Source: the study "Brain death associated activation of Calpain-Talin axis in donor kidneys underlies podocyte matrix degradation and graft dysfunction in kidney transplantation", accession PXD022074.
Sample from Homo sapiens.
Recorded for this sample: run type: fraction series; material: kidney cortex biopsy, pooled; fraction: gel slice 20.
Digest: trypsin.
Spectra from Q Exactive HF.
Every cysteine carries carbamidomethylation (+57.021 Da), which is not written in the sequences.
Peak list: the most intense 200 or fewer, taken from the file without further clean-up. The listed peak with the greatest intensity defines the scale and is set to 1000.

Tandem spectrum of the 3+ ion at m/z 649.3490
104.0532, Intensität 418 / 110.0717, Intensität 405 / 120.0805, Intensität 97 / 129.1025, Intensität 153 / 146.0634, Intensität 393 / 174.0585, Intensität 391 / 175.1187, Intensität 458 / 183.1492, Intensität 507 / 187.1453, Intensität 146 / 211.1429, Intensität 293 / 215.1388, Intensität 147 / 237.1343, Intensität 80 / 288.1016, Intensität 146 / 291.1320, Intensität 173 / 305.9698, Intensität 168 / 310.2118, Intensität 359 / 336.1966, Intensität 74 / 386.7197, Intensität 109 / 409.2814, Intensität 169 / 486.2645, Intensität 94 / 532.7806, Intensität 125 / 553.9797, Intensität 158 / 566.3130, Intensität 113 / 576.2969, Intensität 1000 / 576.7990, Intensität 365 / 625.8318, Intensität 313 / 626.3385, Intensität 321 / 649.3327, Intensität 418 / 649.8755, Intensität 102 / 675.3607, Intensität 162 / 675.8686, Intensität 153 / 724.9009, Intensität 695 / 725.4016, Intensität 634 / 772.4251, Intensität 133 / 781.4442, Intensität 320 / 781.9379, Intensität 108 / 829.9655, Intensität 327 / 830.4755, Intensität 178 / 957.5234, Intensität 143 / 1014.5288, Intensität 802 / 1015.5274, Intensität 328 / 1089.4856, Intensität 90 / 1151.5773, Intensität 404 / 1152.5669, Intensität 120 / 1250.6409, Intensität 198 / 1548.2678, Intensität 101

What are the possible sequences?
#1 (ac)-MNPIVVVHGGGAGPISKDR, 0.99

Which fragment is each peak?
104.0532 → imm M
110.0717 → imm H
146.0634 → a1
174.0585 → b1
175.1187 → y1
183.1492 → internal PI-CO
211.1429 → internal PI
237.1343 → internal VH
288.1016 → b2
310.2118 → internal PIV
386.7197 → y7^2
409.2814 → internal PIVV
486.2645 → b9-H2O^2
576.2969 → y12^2
576.7990 → y12^2 isotope
625.8318 → y13^2
626.3385 → y13^2 isotope
675.3607 → y14^2
675.8686 → y14^2 isotope
724.9009 → y15^2
725.4016 → y15^2 isotope
772.4251 → y7
781.4442 → y16^2
829.9655 → y17^2
957.5234 → y10
1014.5288 → y11
1015.5274 → y11 isotope
1151.5773 → y12
1250.6409 → y13

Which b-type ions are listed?
b1 and b2.